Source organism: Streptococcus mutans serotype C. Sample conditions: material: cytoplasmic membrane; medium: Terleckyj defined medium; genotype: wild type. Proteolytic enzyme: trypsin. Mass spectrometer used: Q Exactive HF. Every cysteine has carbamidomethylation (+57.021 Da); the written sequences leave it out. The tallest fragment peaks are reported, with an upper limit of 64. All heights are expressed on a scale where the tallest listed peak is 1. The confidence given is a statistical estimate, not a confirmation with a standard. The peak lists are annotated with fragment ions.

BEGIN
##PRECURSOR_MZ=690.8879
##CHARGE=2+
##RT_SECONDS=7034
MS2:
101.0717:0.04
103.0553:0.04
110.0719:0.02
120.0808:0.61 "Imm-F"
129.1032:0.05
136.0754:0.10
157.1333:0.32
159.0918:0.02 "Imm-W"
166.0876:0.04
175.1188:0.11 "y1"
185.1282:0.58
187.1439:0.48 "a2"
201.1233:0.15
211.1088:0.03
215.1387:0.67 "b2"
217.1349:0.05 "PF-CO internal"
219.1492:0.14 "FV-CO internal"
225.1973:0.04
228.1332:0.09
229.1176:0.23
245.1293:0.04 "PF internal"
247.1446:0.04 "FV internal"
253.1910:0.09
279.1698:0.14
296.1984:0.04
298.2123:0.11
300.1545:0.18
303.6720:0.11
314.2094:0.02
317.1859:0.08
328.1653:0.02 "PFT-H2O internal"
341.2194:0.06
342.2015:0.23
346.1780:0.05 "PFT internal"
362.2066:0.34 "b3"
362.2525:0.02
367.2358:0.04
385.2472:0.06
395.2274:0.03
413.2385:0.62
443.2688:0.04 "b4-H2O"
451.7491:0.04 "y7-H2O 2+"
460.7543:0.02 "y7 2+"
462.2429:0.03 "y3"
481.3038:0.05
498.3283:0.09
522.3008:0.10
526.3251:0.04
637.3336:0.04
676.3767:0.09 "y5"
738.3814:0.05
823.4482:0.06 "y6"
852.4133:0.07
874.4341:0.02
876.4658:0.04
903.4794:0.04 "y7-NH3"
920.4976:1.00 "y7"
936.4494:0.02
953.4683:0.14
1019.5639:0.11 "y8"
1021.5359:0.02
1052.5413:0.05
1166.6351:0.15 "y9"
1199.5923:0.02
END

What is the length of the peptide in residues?
11 residues long.

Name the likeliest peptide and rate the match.
TLFVPFTITWR [confident, 99%]
Likely interfering peptide: VQLVGDDFFVTNTDYLAR/3 at m/z 691.68, with 228.1332 b2; 341.2194 b3; 522.3008 y4; 637.3336 y5; 738.3814 y6; 874.4341 b8; 953.4683 y8; 1052.5413 y9